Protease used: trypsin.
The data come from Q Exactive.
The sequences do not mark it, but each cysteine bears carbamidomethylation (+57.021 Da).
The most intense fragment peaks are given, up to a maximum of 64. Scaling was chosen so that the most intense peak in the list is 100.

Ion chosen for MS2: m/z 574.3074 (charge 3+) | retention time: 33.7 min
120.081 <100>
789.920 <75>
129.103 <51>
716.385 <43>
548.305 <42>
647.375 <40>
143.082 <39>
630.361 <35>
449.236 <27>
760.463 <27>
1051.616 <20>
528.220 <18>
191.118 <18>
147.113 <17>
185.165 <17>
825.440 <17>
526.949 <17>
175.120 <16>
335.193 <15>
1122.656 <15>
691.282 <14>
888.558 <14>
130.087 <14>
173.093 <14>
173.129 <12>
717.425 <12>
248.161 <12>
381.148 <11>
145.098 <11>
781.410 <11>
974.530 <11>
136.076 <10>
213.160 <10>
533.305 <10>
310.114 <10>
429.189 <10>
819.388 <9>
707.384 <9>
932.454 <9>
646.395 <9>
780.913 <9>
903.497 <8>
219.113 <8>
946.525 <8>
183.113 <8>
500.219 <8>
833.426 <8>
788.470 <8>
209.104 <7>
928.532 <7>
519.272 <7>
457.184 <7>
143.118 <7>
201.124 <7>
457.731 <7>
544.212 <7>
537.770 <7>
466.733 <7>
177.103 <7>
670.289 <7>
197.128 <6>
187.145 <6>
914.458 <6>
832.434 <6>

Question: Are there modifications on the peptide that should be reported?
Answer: No, none to report.

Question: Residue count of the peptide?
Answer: 16 residues in total.

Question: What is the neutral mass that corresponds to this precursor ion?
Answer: It comes to 1719.900 Da, via (m/z − 1.00728) × 3.

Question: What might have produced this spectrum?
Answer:
  AAFGDHAYKLVVNSTK: 99%

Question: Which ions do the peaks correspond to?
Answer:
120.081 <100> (imm F)
789.920 <75> (y14(2+))
129.103 <51> (y1-18)
716.385 <43> (y13(2+))
548.305 <42> (y5)
647.375 <40> (y6)
143.082 <39> (b2)
630.361 <35> (y11(2+))
449.236 <27> (y4)
760.463 <27> (y7)
1051.616 <20> (y9)
528.220 <18> (n/a)
191.118 <18> (internal-AF-28)
147.113 <17> (y1)
185.165 <17> (internal-LV-28)
825.440 <17> (y15(2+))
526.949 <17> (y14(3+))
175.120 <16> (n/a)
335.193 <15> (y3)
1122.656 <15> (y10)
691.282 <14> (n/a)
888.558 <14> (y8)
130.087 <14> (y1-17)
173.093 <14> (n/a)
173.129 <12> (n/a)
717.425 <12> (n/a)
248.161 <12> (y2)
381.148 <11> (n/a)
145.098 <11> (n/a)
781.410 <11> (y14-17(2+))
974.530 <11> (n/a)
136.076 <10> (imm Y)
213.160 <10> (internal-LV)
533.305 <10> (n/a)
310.114 <10> (internal-GDH)
429.189 <10> (n/a)
819.388 <9> (n/a)
707.384 <9> (y13-18(2+))
932.454 <9> (n/a)
646.395 <9> (n/a)
780.913 <9> (y14-18(2+))
903.497 <8> (n/a)
219.113 <8> (internal-AF)
946.525 <8> (n/a)
183.113 <8> (n/a)
500.219 <8> (n/a)
833.426 <8> (n/a)
788.470 <8> (n/a)
209.104 <7> (internal-HA)
928.532 <7> (n/a)
519.272 <7> (n/a)
457.184 <7> (internal-FGDH)
143.118 <7> (n/a)
201.124 <7> (n/a)
457.731 <7> (n/a)
544.212 <7> (n/a)
537.770 <7> (b10(2+))
466.733 <7> (n/a)
177.103 <7> (n/a)
670.289 <7> (n/a)
197.128 <6> (n/a)
187.145 <6> (n/a)
914.458 <6> (n/a)
832.434 <6> (n/a)